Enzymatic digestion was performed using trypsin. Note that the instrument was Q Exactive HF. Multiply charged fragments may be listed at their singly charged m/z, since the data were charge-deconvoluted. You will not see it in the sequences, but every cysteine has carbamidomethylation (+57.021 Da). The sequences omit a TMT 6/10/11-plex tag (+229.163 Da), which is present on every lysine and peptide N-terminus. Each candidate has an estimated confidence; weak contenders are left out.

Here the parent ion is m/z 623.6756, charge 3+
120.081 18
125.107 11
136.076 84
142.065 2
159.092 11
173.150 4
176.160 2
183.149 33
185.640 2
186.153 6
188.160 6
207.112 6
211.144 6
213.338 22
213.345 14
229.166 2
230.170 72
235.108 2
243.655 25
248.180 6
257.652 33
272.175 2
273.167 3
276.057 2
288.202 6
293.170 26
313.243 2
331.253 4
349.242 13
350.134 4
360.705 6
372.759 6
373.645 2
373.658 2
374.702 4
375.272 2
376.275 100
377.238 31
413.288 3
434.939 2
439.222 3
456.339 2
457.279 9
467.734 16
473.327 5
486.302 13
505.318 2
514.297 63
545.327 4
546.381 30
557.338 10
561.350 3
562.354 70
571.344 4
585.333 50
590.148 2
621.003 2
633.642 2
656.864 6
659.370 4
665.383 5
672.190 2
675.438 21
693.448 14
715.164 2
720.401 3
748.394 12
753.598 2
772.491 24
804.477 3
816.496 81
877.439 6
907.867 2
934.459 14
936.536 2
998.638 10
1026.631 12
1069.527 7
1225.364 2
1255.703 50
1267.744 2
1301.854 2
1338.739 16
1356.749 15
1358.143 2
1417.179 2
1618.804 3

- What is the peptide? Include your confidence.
  FHAYEGYPLWK
Posterior probability: 99%

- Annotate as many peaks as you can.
  y1 at 376.275, Imm-Y at 136.076, whole tag at 230.170, y2 at 562.354, b2 at 514.297, b3 at 585.333, PL-CO internal at 183.149, b2++ at 257.652, b1 at 377.238, b3++ at 293.170, y4 at 772.491, y3 at 675.438, Imm-F at 120.081, b6++ at 467.734, b6 at 934.459, a2 at 486.302, a1 at 349.242, b4 at 748.394, Imm-W at 159.092, a3 at 557.338, AY-CO internal at 207.112, b5 at 877.439, PL internal at 211.144, YEG internal at 350.134, b4++ at 374.702, y2-NH3 at 545.327, y2-NH3++ at 273.167, a4 at 720.401, b5++ at 439.222, AY internal at 235.108

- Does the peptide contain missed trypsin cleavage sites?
  None.

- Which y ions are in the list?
  y1, y2, y3 and y4.

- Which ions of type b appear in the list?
  b1, b2, b3, b4, b5 and b6.

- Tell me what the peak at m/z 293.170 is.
  Ion b3++ is the peak at m/z 293.170: the first 3 residues (FHA), charge 2+.